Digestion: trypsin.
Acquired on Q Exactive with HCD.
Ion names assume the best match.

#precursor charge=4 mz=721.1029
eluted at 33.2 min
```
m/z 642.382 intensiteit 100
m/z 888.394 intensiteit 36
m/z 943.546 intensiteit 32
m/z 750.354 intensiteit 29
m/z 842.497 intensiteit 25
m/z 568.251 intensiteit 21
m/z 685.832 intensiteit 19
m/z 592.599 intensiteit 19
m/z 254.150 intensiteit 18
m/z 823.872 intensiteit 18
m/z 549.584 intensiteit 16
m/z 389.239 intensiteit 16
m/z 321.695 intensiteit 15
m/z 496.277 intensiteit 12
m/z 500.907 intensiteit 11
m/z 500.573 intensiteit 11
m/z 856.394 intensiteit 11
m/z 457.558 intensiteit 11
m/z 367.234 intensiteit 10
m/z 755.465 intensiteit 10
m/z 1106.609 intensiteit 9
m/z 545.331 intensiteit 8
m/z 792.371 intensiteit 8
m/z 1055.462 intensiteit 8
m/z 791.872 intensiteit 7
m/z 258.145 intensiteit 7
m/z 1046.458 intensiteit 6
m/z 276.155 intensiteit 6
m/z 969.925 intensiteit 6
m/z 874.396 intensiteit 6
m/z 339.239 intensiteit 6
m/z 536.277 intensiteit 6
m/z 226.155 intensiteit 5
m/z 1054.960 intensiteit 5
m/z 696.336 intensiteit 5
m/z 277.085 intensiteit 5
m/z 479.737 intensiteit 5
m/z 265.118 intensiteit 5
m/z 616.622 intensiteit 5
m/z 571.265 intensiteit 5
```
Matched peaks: 276.155 -> y2 +EK, 389.239 -> y3 +L, 545.331 -> y5 +GV, 642.382 -> y6 +P, 321.695 -> y6²⁺, 755.465 -> y7 +L, 842.497 -> y8 +S, 943.546 -> y9 +T, 1106.609 -> y10 +Y, 568.251 -> b5, 479.737 -> b8²⁺ +PHR, 536.277 -> b9²⁺ +L, 685.832 -> b12²⁺ +PSD, 457.558 -> b12³⁺, 750.354 -> b13²⁺ +E, 500.573 -> b13³⁺, 823.872 -> b14²⁺ +M(ox), 549.584 -> b14³⁺, 888.394 -> b15²⁺ +E, 592.599 -> b15³⁺, 969.925 -> b16²⁺ +Y, 258.145 -> y2-H2O, 1054.960 -> b18-H2O²⁺, 254.150 -> internal-PGV, 265.118 -> internal-YT, 277.085 -> internal-EM(ox), 367.234 -> internal-LPGV, 496.277 -> internal-PGVLE, 500.907 -> b13³⁺ 13C, 1055.462 -> b18-H2O²⁺ 13C
Proposed peptide: HGPFEPHRLPSDEM(ox)EYTSLPGVLEK
Match probability: 0.99
Other candidates: none
Theoretical neutral mass: 2880.3752 Da
Error: +2.5 ppm
Bond coverage: 14 of 24
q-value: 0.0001